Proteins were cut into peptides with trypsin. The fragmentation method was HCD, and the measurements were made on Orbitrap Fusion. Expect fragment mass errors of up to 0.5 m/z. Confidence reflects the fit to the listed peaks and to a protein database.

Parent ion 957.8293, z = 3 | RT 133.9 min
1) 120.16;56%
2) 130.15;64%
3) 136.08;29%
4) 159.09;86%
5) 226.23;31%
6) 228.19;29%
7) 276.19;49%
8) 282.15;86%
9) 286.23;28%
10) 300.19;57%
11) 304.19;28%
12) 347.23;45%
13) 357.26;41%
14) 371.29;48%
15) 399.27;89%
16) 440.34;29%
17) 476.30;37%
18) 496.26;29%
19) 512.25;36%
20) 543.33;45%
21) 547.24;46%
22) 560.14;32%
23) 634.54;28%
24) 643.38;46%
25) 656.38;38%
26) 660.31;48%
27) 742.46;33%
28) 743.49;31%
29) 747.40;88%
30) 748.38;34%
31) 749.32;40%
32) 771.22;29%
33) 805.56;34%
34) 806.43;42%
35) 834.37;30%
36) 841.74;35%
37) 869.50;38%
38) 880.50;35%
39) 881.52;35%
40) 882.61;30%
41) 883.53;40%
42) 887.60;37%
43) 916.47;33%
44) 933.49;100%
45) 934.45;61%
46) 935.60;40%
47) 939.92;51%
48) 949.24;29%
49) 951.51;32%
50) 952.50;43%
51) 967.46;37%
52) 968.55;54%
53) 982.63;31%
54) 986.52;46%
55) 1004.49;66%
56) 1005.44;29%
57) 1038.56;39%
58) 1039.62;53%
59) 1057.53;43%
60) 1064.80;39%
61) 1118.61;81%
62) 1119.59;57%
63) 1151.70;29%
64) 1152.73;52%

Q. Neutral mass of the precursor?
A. Using (m/z − 1.00728) × 3, the mass is 2870.466 Da.

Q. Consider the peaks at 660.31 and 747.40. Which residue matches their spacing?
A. The spacing comes out at 87.09. That corresponds to serine (S), residue mass 87.03.

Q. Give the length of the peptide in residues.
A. 26 residues long.

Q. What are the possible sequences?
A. LSVVIGSSPQMWLNLQNAWSLAEAEK
Est. probability: 99%

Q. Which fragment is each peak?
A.
m/z 933.49: y8
m/z 399.27: b4
m/z 747.40: y7
m/z 159.09: W immonium
m/z 282.15: b3-18
m/z 1118.61: y10
m/z 1004.49: y9
m/z 300.19: b3
m/z 1119.59: y10 isotope
m/z 968.55: b10
m/z 276.19: y2
m/z 660.31: y6
m/z 547.24: y5
m/z 347.23: y3
m/z 656.38: b7
m/z 476.30: y4
m/z 748.38: y7 isotope
m/z 1005.44: y9 isotope

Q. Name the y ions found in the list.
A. y2, y3, y4, y5, y6, y7, y8, y9 and y10.

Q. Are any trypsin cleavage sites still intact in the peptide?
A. Count: 0.

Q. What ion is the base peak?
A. At m/z 933.49 the ion is y8, which denotes the last 8 residues (WSLAEAEK), charge 1+.

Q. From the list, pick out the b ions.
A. b3, b4, b7 and b10.